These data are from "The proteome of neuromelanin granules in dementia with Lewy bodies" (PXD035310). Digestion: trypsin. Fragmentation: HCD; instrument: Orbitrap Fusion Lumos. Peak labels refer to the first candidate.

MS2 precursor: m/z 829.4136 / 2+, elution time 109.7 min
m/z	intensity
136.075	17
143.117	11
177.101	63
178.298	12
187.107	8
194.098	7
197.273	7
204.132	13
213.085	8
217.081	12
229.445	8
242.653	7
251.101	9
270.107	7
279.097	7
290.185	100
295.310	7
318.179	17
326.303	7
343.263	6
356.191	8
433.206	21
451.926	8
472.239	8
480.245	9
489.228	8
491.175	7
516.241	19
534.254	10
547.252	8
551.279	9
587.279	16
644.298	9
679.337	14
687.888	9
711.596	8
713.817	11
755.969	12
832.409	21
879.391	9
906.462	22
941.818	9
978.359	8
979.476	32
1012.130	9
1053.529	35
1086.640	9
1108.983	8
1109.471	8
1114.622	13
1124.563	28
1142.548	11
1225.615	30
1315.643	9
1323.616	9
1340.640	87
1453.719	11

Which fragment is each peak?
204.132: y2, 480.245: y4, 551.279: y5, 679.337: y6, 906.462: y8, 1053.529: y9, 1124.563: y10, 1225.615: y11, 1340.640: y12, 1453.719: y13, 318.179: b2, 433.206: b3, 534.254: b4, 979.476: b8, 187.107: y2-NH3, 1323.616: y12-NH3, 516.241: b4-H2O, 587.279: b5-H2O, 177.101: a1, 290.185: a2, 217.081: internal-DT, 356.191: internal-NLQ

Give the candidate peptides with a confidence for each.
[+57.0215]-FLDTAFNLQAFEGK (85%)

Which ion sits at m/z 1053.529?
The ion y9 gives the peak at m/z 1053.529; it corresponds to the last 9 residues (FNLQAFEGK), charge 1+.

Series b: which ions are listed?
b2, b3, b4 and b8.

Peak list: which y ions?
y2, y4, y5, y6, y8, y9, y10, y11, y12 and y13.